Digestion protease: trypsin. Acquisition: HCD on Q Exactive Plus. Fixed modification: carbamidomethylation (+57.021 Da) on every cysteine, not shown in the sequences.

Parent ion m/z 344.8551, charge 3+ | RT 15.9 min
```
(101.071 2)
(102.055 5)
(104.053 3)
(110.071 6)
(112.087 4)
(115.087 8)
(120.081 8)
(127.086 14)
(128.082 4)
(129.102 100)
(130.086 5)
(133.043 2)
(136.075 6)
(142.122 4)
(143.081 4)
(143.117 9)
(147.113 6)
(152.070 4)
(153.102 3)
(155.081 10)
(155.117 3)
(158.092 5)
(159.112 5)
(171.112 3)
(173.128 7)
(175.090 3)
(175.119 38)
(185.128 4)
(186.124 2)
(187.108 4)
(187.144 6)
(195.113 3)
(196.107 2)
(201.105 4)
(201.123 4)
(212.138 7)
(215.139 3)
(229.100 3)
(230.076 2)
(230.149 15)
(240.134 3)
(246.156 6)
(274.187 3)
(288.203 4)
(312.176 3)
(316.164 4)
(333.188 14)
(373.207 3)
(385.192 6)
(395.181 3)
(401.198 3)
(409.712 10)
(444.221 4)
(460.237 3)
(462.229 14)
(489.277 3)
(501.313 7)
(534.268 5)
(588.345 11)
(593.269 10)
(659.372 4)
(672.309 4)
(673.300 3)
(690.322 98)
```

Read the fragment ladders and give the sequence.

The precursor's neutral mass is 1031.543 Da, given m/z 344.8551 and charge 3+.

We read the y series from the C-terminus, starting from water plus a proton (19.018):
y1 175.119: +156.101 = R
y2 246.156: +71.037 = A
y3 333.188: +87.032 = S
y4 462.229: +129.041 = E
y5 593.269: +131.040 = M
y6 690.322: +97.053 = P
What remains between the final y ion and the whole peptide (MH+)? 342.23 = residues left unassigned

These singly charged ions give only part of the sequence: [342.23]PMESAR.

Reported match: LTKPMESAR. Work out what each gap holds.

- LTK: calculated 342.227, observed 342.23
Total: 1031.543 Da calculated, 1031.543 Da from the precursor.

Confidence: 0.99
Identified fragments:
| m/z | ion |
|---|---|
| 102.055 | E immonium |
| 104.053 | M immonium |
| 112.087 | R-NH3 immonium |
| 158.092 | y1-NH3 |
| 175.119 | y1 |
| 187.144 | a2 |
| 201.105 | int(PM-CO) |
| 212.138 | int(TK-H2O) |
| 215.139 | b2 |
| 229.100 | int(PM) |
| 230.149 | int(TK) |
| 246.156 | y2 |
| 316.164 | y3-NH3 |
| 333.188 | y3 |
| 401.198 | y7-NH3(2+) |
| 409.712 | y7(2+) |
| 444.221 | y4-H2O |
| 460.237 | y8(2+) |
| 462.229 | y4 |
| 593.269 | y5 |
| 672.309 | y6-H2O |
| 673.300 | y6-NH3 |
| 690.322 | y6 |